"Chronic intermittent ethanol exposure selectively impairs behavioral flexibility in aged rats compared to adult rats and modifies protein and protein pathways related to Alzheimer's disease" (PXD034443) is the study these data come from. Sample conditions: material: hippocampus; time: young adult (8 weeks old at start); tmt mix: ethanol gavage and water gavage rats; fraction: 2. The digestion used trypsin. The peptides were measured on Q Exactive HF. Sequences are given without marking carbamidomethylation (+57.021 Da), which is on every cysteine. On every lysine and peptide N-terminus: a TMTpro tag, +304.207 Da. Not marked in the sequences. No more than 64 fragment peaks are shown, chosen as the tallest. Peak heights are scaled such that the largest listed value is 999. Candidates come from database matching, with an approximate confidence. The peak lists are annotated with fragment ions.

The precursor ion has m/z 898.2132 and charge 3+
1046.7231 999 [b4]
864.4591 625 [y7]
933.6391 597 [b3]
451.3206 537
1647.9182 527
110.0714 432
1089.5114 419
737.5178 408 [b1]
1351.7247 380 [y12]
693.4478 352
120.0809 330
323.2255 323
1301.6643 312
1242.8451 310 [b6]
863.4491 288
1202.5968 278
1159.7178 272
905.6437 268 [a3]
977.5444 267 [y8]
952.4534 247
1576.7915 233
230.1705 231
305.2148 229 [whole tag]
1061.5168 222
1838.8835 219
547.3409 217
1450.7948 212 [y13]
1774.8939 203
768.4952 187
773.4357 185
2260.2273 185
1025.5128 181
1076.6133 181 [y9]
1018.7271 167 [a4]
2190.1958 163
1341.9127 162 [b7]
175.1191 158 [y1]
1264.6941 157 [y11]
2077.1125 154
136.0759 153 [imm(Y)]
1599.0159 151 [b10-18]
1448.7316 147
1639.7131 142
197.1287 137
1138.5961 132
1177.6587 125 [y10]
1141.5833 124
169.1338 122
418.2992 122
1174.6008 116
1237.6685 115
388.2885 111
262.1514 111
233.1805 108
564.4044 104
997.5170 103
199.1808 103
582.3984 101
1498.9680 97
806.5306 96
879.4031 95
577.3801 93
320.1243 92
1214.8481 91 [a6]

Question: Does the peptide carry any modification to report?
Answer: No reportable modification.

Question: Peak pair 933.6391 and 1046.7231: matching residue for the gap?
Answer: It works out to 113.0840, which fits leucine or isoleucine (L/I) (residue mass 113.0841).

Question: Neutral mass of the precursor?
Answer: The value is 2691.618 Da, the product of (m/z − 1.00728) and 3.

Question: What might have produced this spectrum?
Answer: KPVIPVVSSTVLPSTYQIR
P(correct): 0.99